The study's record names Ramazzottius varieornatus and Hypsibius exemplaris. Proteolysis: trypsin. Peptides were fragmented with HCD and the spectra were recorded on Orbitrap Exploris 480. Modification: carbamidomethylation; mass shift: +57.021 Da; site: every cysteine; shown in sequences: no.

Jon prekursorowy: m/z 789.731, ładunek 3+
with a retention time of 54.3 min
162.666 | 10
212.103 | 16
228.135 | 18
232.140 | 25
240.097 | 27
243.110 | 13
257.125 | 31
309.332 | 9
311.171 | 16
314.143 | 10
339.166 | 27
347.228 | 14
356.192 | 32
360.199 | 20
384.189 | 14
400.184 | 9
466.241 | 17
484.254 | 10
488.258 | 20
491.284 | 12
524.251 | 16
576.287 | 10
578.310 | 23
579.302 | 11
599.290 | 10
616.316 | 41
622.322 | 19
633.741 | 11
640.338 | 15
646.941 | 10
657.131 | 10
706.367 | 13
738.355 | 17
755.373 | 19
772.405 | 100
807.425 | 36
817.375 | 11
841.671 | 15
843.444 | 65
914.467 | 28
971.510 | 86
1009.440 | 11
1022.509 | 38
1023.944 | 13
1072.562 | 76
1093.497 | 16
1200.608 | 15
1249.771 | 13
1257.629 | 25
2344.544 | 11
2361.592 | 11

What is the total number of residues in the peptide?
23 residues.

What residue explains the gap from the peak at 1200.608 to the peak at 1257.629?
The residue mass of glycine (G) is 57.021, which matches the gap of 57.021.

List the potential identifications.
  QQVQGVDLNQGQTGAAGVQQQGR: 0.99

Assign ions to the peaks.
232.140 (y2), 360.199 (y3), 488.258 (y4), 616.316 (y5), 772.405 (y7), 843.444 (y8), 971.510 (y10), 1200.608 (y12), 1257.629 (y13), 257.125 (b2), 356.192 (b3), 484.254 (b4), 640.338 (b6), 755.373 (b7), 599.290 (y5-NH3), 240.097 (b2-NH3), 339.166 (b3-NH3), 466.241 (b4-H2O), 524.251 (b5-NH3), 228.135 (int(QV)), 243.110 (int(NQ)), 314.143 (int(QGQ)), 400.184 (int(QGVD))

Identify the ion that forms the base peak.
The signal at m/z 772.405 corresponds to y7, namely the last 7 residues (GVQQQGR), charge 1+.